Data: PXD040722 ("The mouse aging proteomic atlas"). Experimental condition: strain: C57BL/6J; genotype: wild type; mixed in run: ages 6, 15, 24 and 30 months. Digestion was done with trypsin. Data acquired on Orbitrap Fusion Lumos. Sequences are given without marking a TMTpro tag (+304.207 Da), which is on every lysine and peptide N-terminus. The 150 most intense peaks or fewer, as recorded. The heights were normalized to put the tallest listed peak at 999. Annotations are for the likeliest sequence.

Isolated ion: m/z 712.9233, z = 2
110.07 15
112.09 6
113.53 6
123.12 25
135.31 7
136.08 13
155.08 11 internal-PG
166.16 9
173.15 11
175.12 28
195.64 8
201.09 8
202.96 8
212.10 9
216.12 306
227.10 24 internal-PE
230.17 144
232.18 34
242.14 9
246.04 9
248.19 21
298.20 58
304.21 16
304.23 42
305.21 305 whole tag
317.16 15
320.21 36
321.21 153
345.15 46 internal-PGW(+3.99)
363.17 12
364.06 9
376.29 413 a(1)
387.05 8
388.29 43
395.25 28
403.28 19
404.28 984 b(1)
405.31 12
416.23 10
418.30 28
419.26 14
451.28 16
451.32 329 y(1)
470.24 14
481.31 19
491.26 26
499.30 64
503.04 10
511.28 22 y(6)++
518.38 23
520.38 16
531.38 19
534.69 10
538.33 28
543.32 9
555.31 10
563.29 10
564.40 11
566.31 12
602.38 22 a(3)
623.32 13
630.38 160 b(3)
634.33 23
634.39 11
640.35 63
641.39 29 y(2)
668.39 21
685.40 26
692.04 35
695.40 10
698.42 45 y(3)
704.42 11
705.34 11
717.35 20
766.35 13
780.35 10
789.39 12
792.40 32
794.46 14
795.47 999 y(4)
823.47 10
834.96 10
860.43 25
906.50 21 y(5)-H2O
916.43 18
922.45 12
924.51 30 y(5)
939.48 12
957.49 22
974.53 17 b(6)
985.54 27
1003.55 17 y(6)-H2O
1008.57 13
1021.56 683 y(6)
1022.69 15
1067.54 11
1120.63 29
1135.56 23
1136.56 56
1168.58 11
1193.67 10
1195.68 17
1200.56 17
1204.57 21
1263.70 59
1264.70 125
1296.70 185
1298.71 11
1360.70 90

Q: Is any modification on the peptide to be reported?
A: Yes, it bears oxidation to kynurenine on W6.

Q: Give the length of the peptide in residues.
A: 7 residues long.

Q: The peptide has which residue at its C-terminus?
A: It is lysine (K).

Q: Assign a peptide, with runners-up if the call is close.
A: VPEPGW(+3.99)K
Estimated confidence: 90%
Next best: none

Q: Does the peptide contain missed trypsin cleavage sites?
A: No, none.

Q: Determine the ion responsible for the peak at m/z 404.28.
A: mz=404.28; ion=b(1); description=the first residue (V), charge 1+

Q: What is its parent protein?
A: NADH dehydrogenase (Ubiquinone) flavoprotein 3 (Ndufv3, Q91WP8), residues 336 to 342.

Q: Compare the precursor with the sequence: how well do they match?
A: We calculate m/z 712.9233, so the error is 0.0 ppm.